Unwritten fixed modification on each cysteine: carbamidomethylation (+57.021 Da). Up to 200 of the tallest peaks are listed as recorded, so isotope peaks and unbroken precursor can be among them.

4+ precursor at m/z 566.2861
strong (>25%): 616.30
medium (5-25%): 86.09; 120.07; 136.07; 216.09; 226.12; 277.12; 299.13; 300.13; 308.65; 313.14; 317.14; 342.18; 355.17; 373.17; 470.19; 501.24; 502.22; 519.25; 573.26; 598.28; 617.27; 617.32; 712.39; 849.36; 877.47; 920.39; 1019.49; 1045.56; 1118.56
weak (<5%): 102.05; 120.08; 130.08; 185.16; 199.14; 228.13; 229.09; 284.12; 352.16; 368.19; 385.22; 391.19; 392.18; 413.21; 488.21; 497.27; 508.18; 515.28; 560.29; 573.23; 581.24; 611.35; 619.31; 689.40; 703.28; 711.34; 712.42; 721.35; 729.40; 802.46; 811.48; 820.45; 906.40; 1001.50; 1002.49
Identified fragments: 120.08 = F immonium, 130.08 = y1-NH3, 226.12 = int PQ, 228.13 = b2, 300.13 = y5-NH3²⁺, 308.65 = y5²⁺, 342.18 = b3, 373.17 = y3-H2O, 391.19 = y3, 470.19 = int PQED, 501.24 = y4-H2O, 502.22 = y4-NH3, 508.18 = int ACFE, 519.25 = y4, 573.23 = b5, 598.28 = y5-H2O, 616.30 = y5, 703.28 = b6-NH3, 849.36 = b7, 920.39 = b8
Leading candidate: INNACFEAVVVTNTIPQEDK (0.90)
Mods: only the fixed ones
Calculated mass: 2261.0998 Da
Error: +6.8 ppm
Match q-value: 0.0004
Taxon: Homo sapiens
Observed mass: 2261.115 Da

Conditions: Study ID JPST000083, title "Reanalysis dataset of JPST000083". The sample was prepared from Homo sapiens. Experimental condition: strain: 414C2 induced pluripotent stem cell line; material: cells. Protease: trypsin. Mass spectrometer used: TripleTOF 5600.